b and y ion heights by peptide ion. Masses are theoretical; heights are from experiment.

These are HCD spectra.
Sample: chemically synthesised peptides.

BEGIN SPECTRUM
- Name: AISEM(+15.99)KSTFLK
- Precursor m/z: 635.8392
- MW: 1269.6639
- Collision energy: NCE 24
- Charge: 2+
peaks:
147.113 ... 18.0 "y1"
185.128 ... 19.0 "b2"
260.197 ... 9.0 "y2"
272.160 ... 5.0 "b3"
401.203 ... 3.0 "b4"
407.265 ... 4.0 "y3"
435.741 ... 3.0 "y7²⁺"
500.263 ... 4.0 "y8²⁺"
506.244 ... 2.0 "b9²⁺"
508.313 ... 3.0 "y4"
543.779 ... 100.0 "y9²⁺"
548.238 ... 3.0 "b5"
562.786 ... 1.0 "b10²⁺"
595.345 ... 12.0 "y5"
600.321 ... 11.0 "y10²⁺"
676.333 ... 2.0 "b6"
723.440 ... 7.0 "y6"
763.365 ... 2.0 "b7"
864.413 ... 2.0 "b8"
870.475 ... 8.0 "y7"
999.518 ... 6.0 "y8"
1011.482 ... 8.0 "b9"
1086.550 ... 33.0 "y9"
1124.566 ... 10.0 "b10"
END SPECTRUM

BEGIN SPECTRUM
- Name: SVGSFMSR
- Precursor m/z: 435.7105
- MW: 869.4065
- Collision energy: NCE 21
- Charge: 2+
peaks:
187.108 ... 25.0 "b2"
244.129 ... 2.0 "b3"
262.151 ... 1.0 "y2"
331.161 ... 1.0 "b4"
392.195 ... 2.0 "y7²⁺"
393.191 ... 3.0 "y3"
540.260 ... 6.0 "y4"
627.292 ... 6.0 "y5"
684.313 ... 100.0 "y6"
END SPECTRUM

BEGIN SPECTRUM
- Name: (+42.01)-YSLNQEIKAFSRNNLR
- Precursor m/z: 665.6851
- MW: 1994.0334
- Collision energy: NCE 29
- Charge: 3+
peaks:
175.119 ... 7.0 "y1"
288.203 ... 5.0 "y2"
293.113 ... 22.0 "b2"
406.197 ... 3.0 "b3"
489.267 ... 6.0 "y8²⁺"
553.315 ... 5.0 "y9²⁺"
609.857 ... 13.0 "y10²⁺"
648.299 ... 3.0 "b5"
674.378 ... 23.0 "y11²⁺"
738.408 ... 27.0 "y12²⁺"
795.429 ... 100.0 "y13²⁺"
851.971 ... 22.0 "y14²⁺"
895.487 ... 35.0 "y15²⁺"
1089.557 ... 3.0 "b9"
END SPECTRUM

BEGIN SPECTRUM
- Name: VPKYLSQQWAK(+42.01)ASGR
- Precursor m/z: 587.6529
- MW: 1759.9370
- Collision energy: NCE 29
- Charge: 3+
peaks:
175.119 ... 2.0 "y1"
197.128 ... 5.0 "b2"
232.140 ... 5.0 "y2"
280.661 ... 8.0 "y5²⁺"
316.180 ... 6.0 "y6²⁺"
319.172 ... 17.0 "y3"
325.223 ... 1.0 "b3"
390.210 ... 50.0 "y4"
408.734 ... 2.0 "b7²⁺"
409.219 ... 11.0 "y7²⁺"
472.764 ... 5.0 "b8²⁺"
488.287 ... 4.0 "b4"
560.315 ... 71.0 "y5"
565.803 ... 6.0 "b9²⁺"
601.371 ... 7.0 "b5"
631.352 ... 100.0 "y6"
686.375 ... 2.0 "b11²⁺"
688.403 ... 5.0 "b6"
721.893 ... 2.0 "b12²⁺"
782.915 ... 9.0 "y13²⁺"
816.461 ... 10.0 "b7"
817.432 ... 57.0 "y7"
831.442 ... 24.0 "y14²⁺"
944.520 ... 24.0 "b8"
945.490 ... 17.0 "y8"
1073.549 ... 2.0 "y9"
1130.599 ... 2.0 "b9"
1201.636 ... 4.0 "b10"
END SPECTRUM

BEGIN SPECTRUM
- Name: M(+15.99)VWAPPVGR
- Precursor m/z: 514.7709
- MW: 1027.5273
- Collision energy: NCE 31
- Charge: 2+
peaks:
175.119 ... 3.0 "y1"
232.140 ... 2.0 "y2"
247.111 ... 26.0 "b2"
263.161 ... 16.0 "y5²⁺"
428.262 ... 6.0 "y4"
433.190 ... 33.0 "b3"
504.228 ... 12.0 "b4"
525.314 ... 94.0 "y5"
596.352 ... 53.0 "y6"
782.431 ... 100.0 "y7"
881.499 ... 6.0 "y8"
END SPECTRUM

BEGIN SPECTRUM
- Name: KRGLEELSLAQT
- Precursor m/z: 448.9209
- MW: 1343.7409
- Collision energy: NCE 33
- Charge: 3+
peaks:
120.066 ... 100.0 "y1"
248.124 ... 7.0 "y2"
285.203 ... 3.0 "b2"
292.679 ... 5.0 "b5²⁺"
357.201 ... 19.0 "b6²⁺"
413.743 ... 30.0 "b7²⁺"
455.309 ... 5.0 "b4"
457.259 ... 70.0 "b8²⁺"
513.801 ... 52.0 "b9²⁺"
549.319 ... 25.0 "b10²⁺"
584.352 ... 13.0 "b5"
613.349 ... 3.0 "b11²⁺"
713.394 ... 25.0 "b6"
826.478 ... 13.0 "b7"
913.510 ... 25.0 "b8"
1026.594 ... 6.0 "b9"
1097.631 ... 7.0 "b10"
END SPECTRUM

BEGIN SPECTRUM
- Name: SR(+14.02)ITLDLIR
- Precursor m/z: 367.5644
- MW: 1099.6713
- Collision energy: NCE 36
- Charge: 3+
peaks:
175.119 ... 96.0 "y1"
236.648 ... 8.0 "b4²⁺"
258.156 ... 57.0 "b2"
288.203 ... 70.0 "y2"
371.240 ... 27.0 "b3"
401.287 ... 92.0 "y3"
472.288 ... 82.0 "b4"
516.314 ... 100.0 "y4"
585.372 ... 4.0 "b5"
629.398 ... 12.0 "y5"
700.399 ... 20.0 "b6"
END SPECTRUM